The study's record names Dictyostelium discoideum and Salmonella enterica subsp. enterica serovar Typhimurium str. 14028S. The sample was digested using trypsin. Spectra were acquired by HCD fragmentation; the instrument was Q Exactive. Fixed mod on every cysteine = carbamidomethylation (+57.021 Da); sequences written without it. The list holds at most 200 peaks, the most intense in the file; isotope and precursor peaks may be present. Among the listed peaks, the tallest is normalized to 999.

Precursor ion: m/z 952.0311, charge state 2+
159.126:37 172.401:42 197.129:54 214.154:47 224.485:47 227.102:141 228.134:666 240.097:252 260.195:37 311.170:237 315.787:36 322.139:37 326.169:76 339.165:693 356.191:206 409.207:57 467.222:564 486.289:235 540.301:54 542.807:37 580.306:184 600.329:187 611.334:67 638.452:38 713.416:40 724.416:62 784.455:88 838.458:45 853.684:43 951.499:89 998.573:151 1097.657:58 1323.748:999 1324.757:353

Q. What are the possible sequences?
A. [-17.0265]-QQVQIPEVTLAINPEIK
Reliability: secure, 99%
Could also be: none close

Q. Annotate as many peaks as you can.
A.
ion	m/z
y12+	1323.75
b3+	339.17
int. QV	228.13
b4+	467.22
y12+ isotope	1324.76
b2+	240.10
a3+	311.17
y4+	486.29
int. QVQ	356.19
y5+	600.33
b5+	580.31
y9+	998.57
int. PE	227.10
y7+	784.46
int. PEV	326.17
int. PEVTLA	611.33
y10+	1097.66
int. PEVTL	540.30
y6+	713.42
b3-NH3+	322.14
y2+	260.20